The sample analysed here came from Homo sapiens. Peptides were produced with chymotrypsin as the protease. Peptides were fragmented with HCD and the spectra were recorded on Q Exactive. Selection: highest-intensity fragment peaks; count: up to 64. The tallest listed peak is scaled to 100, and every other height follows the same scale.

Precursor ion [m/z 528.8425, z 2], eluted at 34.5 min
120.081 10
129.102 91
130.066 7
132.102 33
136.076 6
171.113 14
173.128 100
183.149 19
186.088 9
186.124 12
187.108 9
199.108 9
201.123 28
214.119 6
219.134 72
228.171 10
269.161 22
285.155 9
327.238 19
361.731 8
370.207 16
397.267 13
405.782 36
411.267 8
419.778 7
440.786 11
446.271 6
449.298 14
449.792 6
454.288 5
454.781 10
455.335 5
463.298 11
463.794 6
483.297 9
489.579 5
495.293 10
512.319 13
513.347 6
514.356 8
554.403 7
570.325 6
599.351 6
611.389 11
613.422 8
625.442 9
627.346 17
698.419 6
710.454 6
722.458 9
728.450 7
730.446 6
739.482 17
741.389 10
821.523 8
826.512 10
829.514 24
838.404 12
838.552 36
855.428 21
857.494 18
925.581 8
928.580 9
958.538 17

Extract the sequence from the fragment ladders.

The precursor ion at m/z 528.8425 carries charge 2+, so its neutral mass is 1055.670 Da.

The y-ion series, read from the C-terminus, with a start of 19.018 (water plus a proton):
y1 132.102: +113.084 = L/I
y2 219.134: +87.032 = S
y ion 730.446: +511.312 = residues not identified by this step
y ion 829.514: +99.068 = V
y ion 928.580: +99.066 = V
Gap between the last y ion and the whole peptide (MH+): 128.10 = K

b series read N-terminus first; origin at a proton (1.007):
b2 228.171: +227.164 = possibly K + V (order not shown)
b3 327.238: +99.067 = V
b4 455.335: +128.097 = K
b5 554.403: +99.068 = V
b6 625.442: +71.039 = A
b7 739.482: +114.040 = N
b8 838.552: +99.070 = V
b9 925.581: +87.029 = S
MH+ less water exceeds the last b ion by 113.09, corresponding to L/I

The matching peptide is KVVKVANVSL; 1055.670 Da is its calculated mass. The steps do not tell L from I, so the letters chosen there are not shown by the ladders.

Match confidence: almost certain, 99%
Ions assigned:
- y2, 219.134
- b8, 838.552
- y1, 132.102
- y2-H2O, 201.123
- y8, 829.514
- b3, 327.238
- b7, 739.482
- b9++, 463.298
- b2, 228.171
- b9-NH3++, 454.781
- b6, 625.442
- b7-NH3, 722.458
- y9, 928.580
- internal VAN, 285.155
- b9, 925.581
- b8-NH3, 821.523
- b8-NH3++, 411.267
- b7-NH3++, 361.731
- b8++, 419.778
- b5, 554.403
- y7, 730.446
- b4, 455.335
- b9-H2O++, 454.288